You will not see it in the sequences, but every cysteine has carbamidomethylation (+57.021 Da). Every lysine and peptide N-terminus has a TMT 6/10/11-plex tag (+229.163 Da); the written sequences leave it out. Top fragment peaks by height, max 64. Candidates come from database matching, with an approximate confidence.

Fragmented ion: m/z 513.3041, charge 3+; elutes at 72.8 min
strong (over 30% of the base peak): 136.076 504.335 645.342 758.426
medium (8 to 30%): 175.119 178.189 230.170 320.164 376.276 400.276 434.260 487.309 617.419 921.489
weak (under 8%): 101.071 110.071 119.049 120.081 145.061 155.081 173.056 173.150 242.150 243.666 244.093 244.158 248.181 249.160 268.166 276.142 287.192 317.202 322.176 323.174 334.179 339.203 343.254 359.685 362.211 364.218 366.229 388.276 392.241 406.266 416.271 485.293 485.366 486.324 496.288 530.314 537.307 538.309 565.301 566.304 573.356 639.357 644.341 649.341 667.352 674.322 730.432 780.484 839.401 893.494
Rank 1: SVNDLYIQK - high, 99%
Elemental formula: C64[13C]8H118N14[15N]2O20
Precursor mass error: -0.8 ppm
Share of listed intensity explained: 71%
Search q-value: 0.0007
Protein match: Heparin cofactor 2 (SERPIND1, P05546)
Protein positions: 220-228
Measured neutral mass: 1536.890 Da
Order not fixed by the main ion series: none
Peaks accounted for: 645.342 [b4+], 504.335 [y2+], 136.076 [imm. Y], 758.426 [b5+], 376.276 [y1+], 617.419 [y3+], 230.170 [intact tag], 487.309 [y2-NH3+], 921.489 [b6+], 530.314 [b3+], 780.484 [y4+], 416.271 [b2+], 317.202 [b1+], 893.494 [a6+], 496.288 [y6-NH3++], 486.324 [y2-H2O+], 244.158 [y2-NH3++], 730.432 [a5+], 242.150 [internal IQ], 101.071 [imm. Q], 388.276 [a2+]

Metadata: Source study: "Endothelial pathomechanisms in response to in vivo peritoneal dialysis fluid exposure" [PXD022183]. Species sampled: Homo sapiens. The digest was prepared with trypsin. Acquisition details: instrument Q Exactive, fragmentation HCD.